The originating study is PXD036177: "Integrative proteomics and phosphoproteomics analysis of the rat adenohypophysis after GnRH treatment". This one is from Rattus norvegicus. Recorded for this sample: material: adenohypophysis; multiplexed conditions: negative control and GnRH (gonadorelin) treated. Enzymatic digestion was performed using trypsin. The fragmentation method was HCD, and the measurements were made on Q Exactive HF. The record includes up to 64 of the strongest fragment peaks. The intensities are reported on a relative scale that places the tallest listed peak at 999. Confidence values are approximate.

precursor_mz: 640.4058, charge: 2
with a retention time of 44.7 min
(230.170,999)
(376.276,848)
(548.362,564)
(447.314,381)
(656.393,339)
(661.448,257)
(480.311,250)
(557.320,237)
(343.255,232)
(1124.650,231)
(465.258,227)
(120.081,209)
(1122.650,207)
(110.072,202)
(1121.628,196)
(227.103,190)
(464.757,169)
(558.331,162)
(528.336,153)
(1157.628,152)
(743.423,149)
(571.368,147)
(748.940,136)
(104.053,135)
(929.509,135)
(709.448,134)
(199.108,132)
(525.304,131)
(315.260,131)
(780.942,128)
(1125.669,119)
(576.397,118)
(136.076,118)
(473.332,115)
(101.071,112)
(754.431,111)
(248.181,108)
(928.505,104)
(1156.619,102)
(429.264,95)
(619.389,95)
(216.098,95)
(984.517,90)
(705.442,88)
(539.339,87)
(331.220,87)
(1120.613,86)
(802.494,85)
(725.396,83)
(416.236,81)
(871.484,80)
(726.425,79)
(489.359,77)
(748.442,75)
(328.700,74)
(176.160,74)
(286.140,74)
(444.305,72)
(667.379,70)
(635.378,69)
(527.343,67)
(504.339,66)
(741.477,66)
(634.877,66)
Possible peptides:
1. [TMT6plex]-LLDAVYK[TMT6plex] (confidence 50%)
2. [TMT6plex]-ILDAVYK[TMT6plex] (confidence 35%)
3. something else (confidence 15%)
I/L variants: identical fragment masses.
Peak assignments (top candidate):
376.276	y1
539.339	y2
709.448	y4
343.255	b1
571.368	b3
741.477	b5
315.260	a1
136.076	immonium Y
230.170	cleaved tag
Likely co-fragmented peptide: [TMT6plex]-AQQVSQGLDVLTAK[TMT6plex], 3+, precursor 639.38. Ions: b2 429.264, y2 447.314, y3 548.362, b4 656.393, y4 661.448, b5 743.423, b6 871.484, b7 928.505, b9 1156.619